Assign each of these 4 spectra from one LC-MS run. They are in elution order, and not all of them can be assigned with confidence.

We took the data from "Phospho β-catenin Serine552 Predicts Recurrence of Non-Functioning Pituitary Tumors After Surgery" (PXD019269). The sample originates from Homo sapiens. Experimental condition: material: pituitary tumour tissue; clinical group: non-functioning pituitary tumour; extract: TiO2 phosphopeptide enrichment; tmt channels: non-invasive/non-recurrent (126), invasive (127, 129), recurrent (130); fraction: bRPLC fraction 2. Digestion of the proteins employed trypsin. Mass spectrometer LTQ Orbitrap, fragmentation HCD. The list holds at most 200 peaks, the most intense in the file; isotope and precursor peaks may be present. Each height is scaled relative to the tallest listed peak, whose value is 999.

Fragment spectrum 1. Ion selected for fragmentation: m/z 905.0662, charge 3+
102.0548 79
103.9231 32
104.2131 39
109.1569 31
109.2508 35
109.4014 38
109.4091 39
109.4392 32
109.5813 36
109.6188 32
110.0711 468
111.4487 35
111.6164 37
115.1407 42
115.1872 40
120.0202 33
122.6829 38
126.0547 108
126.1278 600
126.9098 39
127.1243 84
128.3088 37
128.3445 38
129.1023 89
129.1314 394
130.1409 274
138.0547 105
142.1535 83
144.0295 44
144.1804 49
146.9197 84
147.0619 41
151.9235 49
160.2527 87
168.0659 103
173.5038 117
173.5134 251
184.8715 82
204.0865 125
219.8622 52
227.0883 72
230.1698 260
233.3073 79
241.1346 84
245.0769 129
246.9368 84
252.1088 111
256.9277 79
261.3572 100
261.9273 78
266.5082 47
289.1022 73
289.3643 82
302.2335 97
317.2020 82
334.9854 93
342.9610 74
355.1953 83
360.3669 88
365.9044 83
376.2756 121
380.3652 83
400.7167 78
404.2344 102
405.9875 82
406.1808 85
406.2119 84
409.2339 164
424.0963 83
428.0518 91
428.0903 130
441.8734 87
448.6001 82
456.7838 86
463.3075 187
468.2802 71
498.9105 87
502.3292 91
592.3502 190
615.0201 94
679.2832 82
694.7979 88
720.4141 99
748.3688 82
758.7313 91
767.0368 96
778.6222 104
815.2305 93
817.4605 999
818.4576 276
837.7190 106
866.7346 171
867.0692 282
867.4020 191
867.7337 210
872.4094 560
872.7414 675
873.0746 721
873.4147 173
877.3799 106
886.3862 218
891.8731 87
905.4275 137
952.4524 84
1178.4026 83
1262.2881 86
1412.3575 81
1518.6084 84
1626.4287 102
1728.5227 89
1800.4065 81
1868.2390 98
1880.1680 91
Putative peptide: [+229.1629]-SSQESGEETGS[+79.9663]QENHPQESK[+229.1629]
Est. probability: 45%
Next best: [+229.1629]-SSQESGEET[+79.9663]GSQENHPQESK[+229.1629] (confidence 35%); [+229.1629]-SSQES[+79.9663]GEETGSQENHPQESK[+229.1629] (confidence 10%)
Source protein: Secretogranin-1 (CHGB, P05060)
Protein's organism: Homo sapiens
Identified fragments for the first candidate: 102.05 [immonium E]; 110.07 [immonium H]; 126.13 [reporter ion]; 127.12 [reporter ion]; 129.13 [reporter ion]; 130.14 [reporter ion]; 230.17 [tag ion]; 317.20 [b1+]; 376.28 [y1+]; 400.72 [y5-NH3++]; 404.23 [b2+]; 409.23 [y5++]; 463.31 [y2+]; 592.35 [y3+]; 720.41 [y4+]; 748.37 [b5+]; 817.46 [y5+]; 818.46 [y5+ M+1]; 872.41 [precursor-H3PO4+++]; 872.74 [precursor-H3PO4+++ M+1]; 873.07 [precursor-H3PO4+++ M+2]; 873.41 [precursor-H3PO4+++ M+3]

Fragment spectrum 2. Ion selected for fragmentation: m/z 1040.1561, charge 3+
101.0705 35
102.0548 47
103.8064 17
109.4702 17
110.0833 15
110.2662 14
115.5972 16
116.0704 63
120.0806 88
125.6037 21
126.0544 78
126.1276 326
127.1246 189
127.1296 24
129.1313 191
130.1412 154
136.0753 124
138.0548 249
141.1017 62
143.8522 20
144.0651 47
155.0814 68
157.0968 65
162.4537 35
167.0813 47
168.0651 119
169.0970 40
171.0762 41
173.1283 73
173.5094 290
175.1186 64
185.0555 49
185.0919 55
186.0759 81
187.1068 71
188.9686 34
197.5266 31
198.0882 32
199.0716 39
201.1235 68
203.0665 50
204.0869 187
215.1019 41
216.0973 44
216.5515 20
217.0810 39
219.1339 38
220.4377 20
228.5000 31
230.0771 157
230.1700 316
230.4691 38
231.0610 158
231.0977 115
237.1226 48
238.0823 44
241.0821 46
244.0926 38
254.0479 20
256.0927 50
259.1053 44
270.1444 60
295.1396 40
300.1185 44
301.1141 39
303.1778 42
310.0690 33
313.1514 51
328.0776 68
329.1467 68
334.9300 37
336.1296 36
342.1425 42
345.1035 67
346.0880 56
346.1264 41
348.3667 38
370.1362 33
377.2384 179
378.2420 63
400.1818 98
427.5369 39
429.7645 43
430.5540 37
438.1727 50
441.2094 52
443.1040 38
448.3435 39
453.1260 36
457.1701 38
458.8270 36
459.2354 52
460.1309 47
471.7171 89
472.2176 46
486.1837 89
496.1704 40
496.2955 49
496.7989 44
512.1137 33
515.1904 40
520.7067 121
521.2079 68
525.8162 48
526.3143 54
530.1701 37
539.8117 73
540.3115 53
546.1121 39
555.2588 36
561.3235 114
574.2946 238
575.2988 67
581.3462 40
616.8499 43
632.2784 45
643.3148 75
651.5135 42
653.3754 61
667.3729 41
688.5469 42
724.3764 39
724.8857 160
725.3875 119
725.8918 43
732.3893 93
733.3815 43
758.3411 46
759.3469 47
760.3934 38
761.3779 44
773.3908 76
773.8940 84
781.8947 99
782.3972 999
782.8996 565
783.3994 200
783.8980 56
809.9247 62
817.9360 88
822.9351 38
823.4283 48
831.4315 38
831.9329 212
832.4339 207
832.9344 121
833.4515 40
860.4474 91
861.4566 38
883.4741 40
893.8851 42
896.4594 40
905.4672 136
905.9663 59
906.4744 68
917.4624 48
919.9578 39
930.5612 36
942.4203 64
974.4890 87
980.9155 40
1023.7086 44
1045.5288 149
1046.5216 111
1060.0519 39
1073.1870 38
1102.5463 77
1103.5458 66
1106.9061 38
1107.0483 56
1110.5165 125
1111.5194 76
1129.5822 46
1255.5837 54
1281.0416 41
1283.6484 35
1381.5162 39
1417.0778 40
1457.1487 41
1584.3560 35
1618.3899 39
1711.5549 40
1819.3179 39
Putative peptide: [+229.1629]-SK[+229.1629]ETSSPGTDDVFTPAPSDS[+79.9663]PSSQR
Est. probability: 95%
Elemental formula: C122[13C]8H207N32[15N]2O52P
Error: -2.6 ppm
Explained intensity: 46%
Source protein: Sodium/hydrogen exchanger 1 (SLC9A1, P19634)
Protein's organism: Homo sapiens
Identified fragments: 101.07 [immonium Q]; 102.05 [immonium E]; 120.08 [immonium F]; 126.13 [reporter ion]; 127.12 [reporter ion]; 127.13 [reporter ion]; 129.13 [reporter ion]; 130.14 [reporter ion]; 175.12 [y1+]; 230.17 [tag ion]; 270.14 [internal-TPA]; 300.12 [internal-PSD]; 303.18 [y2+]; 329.15 [internal-SSPG]; 400.18 [internal-PSSQ]; 459.24 [y4-H2O+]; 471.72 [y9-H3PO4++]; 472.22 [y9-H3PO4++ M+1]; 486.18 [internal-PGTDD]; 496.30 [b5++]; 496.80 [b5++ M+1]; 520.71 [y9++]; 521.21 [y9++ M+1]; 539.81 [b6++]; 540.31 [b6++ M+1]; 574.29 [y5+]; 575.30 [y5+ M+1]; 616.85 [b8++]; 643.31 [y6-H3PO4+]; 667.37 [b9++]; 724.89 [b10++]; 725.39 [b10++ M+1]; 725.89 [b10++ M+2]; 758.34 [y7-H3PO4+]; 773.39 [b11-H2O++]; 773.89 [b11-H2O++ M+1]; 782.40 [b11++]; 782.90 [b11++ M+1]; 783.40 [b11++ M+2]; 783.90 [b11++ M+3]; 822.94 [b12-H2O++]; 831.93 [b12++]; 832.43 [b12++ M+1]; 832.93 [b12++ M+2]; 896.46 [b13-H2O++]; 905.47 [b13++]; 905.97 [b13++ M+1]; 906.47 [b13++ M+2]; 942.42 [y9-H3PO4+]; 1110.52 [y11-H3PO4+]; 1111.52 [y11-H3PO4+ M+1]

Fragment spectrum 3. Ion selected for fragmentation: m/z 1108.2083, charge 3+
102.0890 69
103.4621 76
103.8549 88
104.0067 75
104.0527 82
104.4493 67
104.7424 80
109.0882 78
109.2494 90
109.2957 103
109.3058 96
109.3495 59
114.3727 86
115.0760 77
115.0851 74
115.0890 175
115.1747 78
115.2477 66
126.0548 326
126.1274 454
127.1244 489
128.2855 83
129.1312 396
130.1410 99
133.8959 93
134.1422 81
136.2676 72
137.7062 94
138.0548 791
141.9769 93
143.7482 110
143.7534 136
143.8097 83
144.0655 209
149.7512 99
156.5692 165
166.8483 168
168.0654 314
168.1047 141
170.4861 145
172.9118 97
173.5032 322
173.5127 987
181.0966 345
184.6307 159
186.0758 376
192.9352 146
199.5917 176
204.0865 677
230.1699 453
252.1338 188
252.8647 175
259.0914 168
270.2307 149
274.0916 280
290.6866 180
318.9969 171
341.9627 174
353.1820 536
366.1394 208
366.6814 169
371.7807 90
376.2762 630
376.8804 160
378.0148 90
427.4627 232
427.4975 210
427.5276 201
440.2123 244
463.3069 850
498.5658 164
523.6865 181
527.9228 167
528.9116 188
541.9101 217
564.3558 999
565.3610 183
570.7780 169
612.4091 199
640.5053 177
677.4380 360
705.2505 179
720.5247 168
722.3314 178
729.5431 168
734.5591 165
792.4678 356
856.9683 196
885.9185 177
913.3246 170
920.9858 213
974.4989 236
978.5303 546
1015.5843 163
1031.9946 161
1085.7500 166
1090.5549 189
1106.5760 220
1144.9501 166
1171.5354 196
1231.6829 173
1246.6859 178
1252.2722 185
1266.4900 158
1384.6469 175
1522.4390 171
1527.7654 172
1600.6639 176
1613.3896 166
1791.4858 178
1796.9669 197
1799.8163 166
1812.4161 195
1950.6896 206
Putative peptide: [+42.0106]-TTDEGAK[+229.1629]NNEESPTATVAEQGEDITSK[+229.1629]
Est. probability: 90%
Elemental formula: C131[13C]8H226N34[15N]2O57
Error: -2.1 ppm
Explained intensity: 27%
Source protein: Peptidyl-prolyl cis-trans isomerase FKBP5 (FKBP5, Q13451)
Protein's organism: Homo sapiens
Identified fragments: 126.13 [reporter ion]; 127.12 [reporter ion]; 129.13 [reporter ion]; 130.14 [reporter ion]; 144.07 [b1+]; 230.17 [tag ion]; 376.28 [y1+]; 463.31 [y2+]; 564.36 [y3+]; 565.36 [y3+ M+1]; 677.44 [y4+]; 722.33 [b11-NH3++]; 792.47 [y5+]; 974.50 [b7+]; 978.53 [y7+]; 1799.82 [b15-NH3+]

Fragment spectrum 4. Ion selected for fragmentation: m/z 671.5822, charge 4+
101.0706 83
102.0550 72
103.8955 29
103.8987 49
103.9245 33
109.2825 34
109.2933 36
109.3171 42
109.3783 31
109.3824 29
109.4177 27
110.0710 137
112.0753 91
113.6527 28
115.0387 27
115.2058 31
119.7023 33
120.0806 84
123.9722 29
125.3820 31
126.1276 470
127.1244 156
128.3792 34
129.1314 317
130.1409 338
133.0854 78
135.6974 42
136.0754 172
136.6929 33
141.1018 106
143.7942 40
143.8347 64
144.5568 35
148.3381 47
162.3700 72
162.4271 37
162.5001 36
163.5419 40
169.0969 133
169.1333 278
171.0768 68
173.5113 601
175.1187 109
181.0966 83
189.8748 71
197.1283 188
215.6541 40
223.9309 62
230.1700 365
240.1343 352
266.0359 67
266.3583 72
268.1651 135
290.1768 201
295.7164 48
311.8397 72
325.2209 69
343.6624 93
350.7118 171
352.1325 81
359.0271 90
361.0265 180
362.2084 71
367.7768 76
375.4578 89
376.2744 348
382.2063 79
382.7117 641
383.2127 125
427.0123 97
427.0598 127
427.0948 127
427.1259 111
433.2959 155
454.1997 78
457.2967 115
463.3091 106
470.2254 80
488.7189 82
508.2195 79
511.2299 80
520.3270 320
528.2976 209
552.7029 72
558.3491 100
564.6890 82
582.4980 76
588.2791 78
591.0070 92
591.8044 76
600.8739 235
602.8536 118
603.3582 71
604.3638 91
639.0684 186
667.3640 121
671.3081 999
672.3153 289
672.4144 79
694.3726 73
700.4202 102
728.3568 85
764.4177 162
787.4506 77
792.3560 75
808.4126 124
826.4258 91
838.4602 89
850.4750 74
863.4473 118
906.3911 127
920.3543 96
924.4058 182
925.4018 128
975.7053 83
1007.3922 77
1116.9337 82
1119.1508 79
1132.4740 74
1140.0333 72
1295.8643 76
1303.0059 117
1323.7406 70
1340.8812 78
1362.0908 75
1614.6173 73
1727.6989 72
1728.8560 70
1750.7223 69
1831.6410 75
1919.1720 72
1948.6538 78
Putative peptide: [+229.1629]-AASS[+79.9663]PSNPAALPVASDSSPM[+15.9949]GSK[+229.1629]
Est. probability: 70%
Next best: [+229.1629]-AAS[+79.9663]SPSNPAALPVASDSSPM[+15.9949]GSK[+229.1629] (confidence 20%)
Source protein: Retinoic acid-induced protein 1 (RAI1, Q7Z5J4)
Protein's organism: Homo sapiens
Identified fragments for the first candidate: 126.13 [reporter ion]; 127.12 [reporter ion]; 129.13 [reporter ion]; 130.14 [reporter ion]; 230.17 [tag ion]; 350.71 [y5-CH4SO++]; 376.27 [y1+]; 382.71 [y5++]; 383.21 [y5++ M+1]; 463.31 [y2+]; 520.33 [y3+]; 528.30 [b4-H3PO4+]; 667.36 [y4+]; 700.42 [y5-CH4SO+]; 764.42 [y5+]; 787.45 [y6-CH4SO+]; 792.36 [b6-H2O+]; 826.43 [b7-H3PO4+]; 906.39 [b7-H2O+]; 924.41 [b7+]; 925.40 [b7+ M+1]